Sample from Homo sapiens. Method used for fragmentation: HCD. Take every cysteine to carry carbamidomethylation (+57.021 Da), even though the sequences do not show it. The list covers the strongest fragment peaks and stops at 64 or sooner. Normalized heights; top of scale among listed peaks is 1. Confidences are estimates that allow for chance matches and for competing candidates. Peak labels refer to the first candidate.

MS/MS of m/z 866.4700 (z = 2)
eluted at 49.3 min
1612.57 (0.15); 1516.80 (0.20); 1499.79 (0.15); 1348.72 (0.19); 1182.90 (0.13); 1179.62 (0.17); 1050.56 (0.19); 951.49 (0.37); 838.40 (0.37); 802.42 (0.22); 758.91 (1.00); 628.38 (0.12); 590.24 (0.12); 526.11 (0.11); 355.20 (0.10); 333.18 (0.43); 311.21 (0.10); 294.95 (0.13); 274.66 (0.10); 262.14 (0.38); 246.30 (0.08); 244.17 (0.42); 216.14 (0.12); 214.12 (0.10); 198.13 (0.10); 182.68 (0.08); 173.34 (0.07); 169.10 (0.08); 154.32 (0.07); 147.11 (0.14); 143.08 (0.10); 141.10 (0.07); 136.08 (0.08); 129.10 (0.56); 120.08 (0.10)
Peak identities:
y1-H2O 129.10
immonium Y 136.08
internal PA-CO 141.10
y1 147.11
internal PA 169.10
b2-H2O 198.13
b2 216.14
y2 262.14
y3 333.18
y14++ 758.91
y15++ 802.42
y7 838.40
y8 951.49
y9 1050.56
y12 1348.72
y14-NH3 1499.79
y14 1516.80
Ranked matches: {"KSPAGLQVLNDYLADK": "99%"}
PTMs: none
Precursor error: +3.0 ppm
Explained intensity: 67%
Cleavages seen: 9 of 15
Source protein: Elongation factor 1-beta (EEF1B2, P24534)
Location: 7-22
Taxon: Homo sapiens
Residues whose order the peaks leave open: P3-A4, G5-Q7, N10-L13